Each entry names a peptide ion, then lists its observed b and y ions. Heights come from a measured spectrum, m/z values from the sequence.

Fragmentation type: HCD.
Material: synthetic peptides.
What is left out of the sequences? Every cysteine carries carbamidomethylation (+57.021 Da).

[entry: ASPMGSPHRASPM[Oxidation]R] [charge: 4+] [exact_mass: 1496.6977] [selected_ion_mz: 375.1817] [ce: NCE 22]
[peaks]
159.076 <16.0> <b2>
323.168 <2.0> <y8^3>
367.192 <1.0> <y6^2>
371.186 <4.0> <y10^3>
414.866 <9.0> <y11^3>
435.722 <2.0> <y7^2>
441.869 <2.0> <b13^3>
447.217 <100.0> <y12^3>
476.227 <3.0> <y13^3>
484.248 <7.0> <y8^2>
527.764 <2.0> <y9^2>
556.275 <41.0> <y10^2>
621.795 <29.0> <y11^2>
$$$$

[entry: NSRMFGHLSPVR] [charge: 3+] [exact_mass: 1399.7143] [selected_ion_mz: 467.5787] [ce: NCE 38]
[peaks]
175.119 <69.0> <y1>
186.124 <5.0> <y3^2>
202.082 <3.0> <b2>
274.187 <7.0> <y2>
354.711 <6.0> <y6^2>
358.183 <15.0> <b3>
371.240 <43.0> <y3>
383.222 <1.0> <y7^2>
415.690 <17.0> <b7^2>
456.756 <2.0> <y8^2>
458.272 <99.0> <y4>
489.224 <9.0> <b4>
515.748 <6.0> <b9^2>
522.276 <1.0> <y9^2>
571.356 <76.0> <y5>
600.327 <1.0> <y10^2>
636.292 <12.0> <b5>
643.843 <5.0> <y11^2>
693.314 <100.0> <b6>
708.415 <4.0> <y6>
765.437 <5.0> <y7>
830.373 <19.0> <b7>
912.505 <2.0> <y8>
$$$$

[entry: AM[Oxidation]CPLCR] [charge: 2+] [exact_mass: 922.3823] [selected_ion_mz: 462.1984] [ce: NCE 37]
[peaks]
175.119 <24.0> <y1>
219.080 <23.0> <b2>
273.147 <9.0> <y4^2>
335.150 <14.0> <y2>
353.162 <4.0> <y5^2>
379.110 <2.0> <b3>
448.234 <11.0> <y3>
545.286 <100.0> <y4>
705.317 <88.0> <y5>
$$$$

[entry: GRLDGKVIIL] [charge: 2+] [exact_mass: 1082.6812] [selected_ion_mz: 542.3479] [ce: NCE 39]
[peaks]
132.102 <7.0> <y1>
214.130 <6.0> <b2>
245.186 <19.0> <y2>
314.182 <12.0> <b6^2>
327.214 <5.0> <b3>
363.716 <43.0> <b7^2>
420.259 <24.0> <b8^2>
442.241 <52.0> <b4>
499.262 <20.0> <b5>
627.357 <100.0> <b6>
726.426 <66.0> <b7>
839.510 <33.0> <b8>
$$$$

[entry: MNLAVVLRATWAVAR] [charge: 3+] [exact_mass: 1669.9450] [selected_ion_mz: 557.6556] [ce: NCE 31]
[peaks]
175.119 <6.0> <y1>
246.091 <39.0> <b2>
345.224 <2.0> <y3>
359.175 <13.0> <b3>
416.262 <2.0> <y4>
430.212 <4.0> <b4>
465.767 <2.0> <y8^2>
522.309 <11.0> <y9^2>
571.843 <38.0> <y10^2>
602.341 <3.0> <y5>
621.378 <80.0> <y11^2>
656.896 <100.0> <y12^2>
703.389 <2.0> <y6>
713.438 <80.0> <y13^2>
770.460 <57.0> <y14^2>
774.426 <2.0> <y7>
$$$$

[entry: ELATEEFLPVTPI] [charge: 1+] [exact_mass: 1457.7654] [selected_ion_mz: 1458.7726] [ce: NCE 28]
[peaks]
229.155 <36.0> <y2>
330.202 <33.0> <y3>
526.324 <100.0> <y5>
544.261 <20.0> <b5>
639.408 <20.0> <y6>
673.304 <33.0> <b6>
820.372 <95.0> <b7>
933.456 <50.0> <b8>
1230.625 <13.0> <b11>
$$$$